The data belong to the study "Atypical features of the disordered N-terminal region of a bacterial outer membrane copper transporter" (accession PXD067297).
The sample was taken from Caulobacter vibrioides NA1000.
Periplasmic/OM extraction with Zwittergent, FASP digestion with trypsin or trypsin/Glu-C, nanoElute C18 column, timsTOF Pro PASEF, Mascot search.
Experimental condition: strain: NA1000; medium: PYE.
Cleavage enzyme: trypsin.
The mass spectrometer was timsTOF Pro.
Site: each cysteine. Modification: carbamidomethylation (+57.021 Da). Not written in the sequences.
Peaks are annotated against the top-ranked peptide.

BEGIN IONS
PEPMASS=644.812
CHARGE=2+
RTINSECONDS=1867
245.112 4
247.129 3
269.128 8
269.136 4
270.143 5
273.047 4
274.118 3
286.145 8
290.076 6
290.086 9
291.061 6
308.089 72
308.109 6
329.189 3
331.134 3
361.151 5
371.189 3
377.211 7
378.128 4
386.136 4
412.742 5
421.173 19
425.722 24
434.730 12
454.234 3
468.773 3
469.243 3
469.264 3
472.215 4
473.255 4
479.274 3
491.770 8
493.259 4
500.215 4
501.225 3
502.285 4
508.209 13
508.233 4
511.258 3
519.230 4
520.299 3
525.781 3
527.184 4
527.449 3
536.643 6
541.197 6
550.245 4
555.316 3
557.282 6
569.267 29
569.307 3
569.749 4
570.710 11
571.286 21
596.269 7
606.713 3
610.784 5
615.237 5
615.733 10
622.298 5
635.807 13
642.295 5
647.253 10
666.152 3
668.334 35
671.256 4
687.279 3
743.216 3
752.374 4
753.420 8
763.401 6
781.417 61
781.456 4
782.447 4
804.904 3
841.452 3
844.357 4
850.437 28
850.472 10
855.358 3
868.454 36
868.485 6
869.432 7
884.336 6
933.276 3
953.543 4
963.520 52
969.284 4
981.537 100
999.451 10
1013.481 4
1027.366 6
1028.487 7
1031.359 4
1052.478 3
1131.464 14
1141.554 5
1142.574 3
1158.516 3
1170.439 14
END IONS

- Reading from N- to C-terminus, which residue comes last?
  It is glutamate (E).

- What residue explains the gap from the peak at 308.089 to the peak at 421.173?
  Observed difference: 113.084. Matching residue: leucine or isoleucine (L/I). Residue mass: 113.084.

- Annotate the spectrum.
  308.09,y2
421.17,y3
508.21,y4
454.23,b4
569.27,b5
668.33,b6
781.42,b7
868.45,b8
434.73,b8^2
981.54,b9
1141.55,b10
571.29,b10^2
290.08,y2-H2O
269.13,b2-NH3
763.40,b7-H2O
850.44,b8-H2O
425.72,b8-H2O^2
963.52,b9-H2O
753.42,a7
953.54,a9
635.81,p-H2O^2
361.15,SLC internal

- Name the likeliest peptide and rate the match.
  1. ERPADVISLCE, probability 99%

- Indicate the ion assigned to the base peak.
  Peak at m/z 981.537, assigned b9: the first 9 residues (ERPADVISL), charge 1+.

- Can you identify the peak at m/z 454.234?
  Assignment for m/z 454.234: b4, i.e. the first 4 residues (ERPA), charge 1+.

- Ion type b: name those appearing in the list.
  b4, b5, b6, b7, b8, b9 and b10.

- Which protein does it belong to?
  Transcriptional regulatory protein FlbD (flbD, P17899), residues 293 to 303.